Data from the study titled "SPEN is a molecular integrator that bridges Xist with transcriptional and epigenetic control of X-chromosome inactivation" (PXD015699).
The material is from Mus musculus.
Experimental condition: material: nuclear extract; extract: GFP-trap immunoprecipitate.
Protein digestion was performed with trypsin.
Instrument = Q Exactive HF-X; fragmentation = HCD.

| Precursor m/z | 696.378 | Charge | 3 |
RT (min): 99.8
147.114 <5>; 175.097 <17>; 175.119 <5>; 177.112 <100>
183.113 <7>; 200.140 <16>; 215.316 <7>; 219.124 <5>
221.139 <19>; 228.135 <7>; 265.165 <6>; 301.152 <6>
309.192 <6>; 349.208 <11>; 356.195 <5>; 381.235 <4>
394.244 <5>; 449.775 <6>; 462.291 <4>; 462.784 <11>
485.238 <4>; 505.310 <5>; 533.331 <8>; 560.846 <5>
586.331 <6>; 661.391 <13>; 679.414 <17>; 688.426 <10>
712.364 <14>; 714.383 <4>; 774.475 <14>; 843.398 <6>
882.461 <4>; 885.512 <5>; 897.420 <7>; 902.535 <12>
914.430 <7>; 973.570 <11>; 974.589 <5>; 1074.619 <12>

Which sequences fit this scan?
1) NLQEQVMAVTAQIQALTTK (99%)

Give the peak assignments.
147.114 y_1 | 200.140 a_2 | 228.135 b_2 | 301.152 internal-TAQ | 349.208 y_3 | 356.195 b_3 | 462.291 y_4 | 485.238 b_4 | 533.331 y_5 | 661.391 y_6 | 712.364 b_6 | 774.475 y_7 | 843.398 b_7 | 885.512 y_8-NH3 | 897.420 b_8-NH3 | 902.535 y_8 | 973.570 y_9 | 1074.619 y_10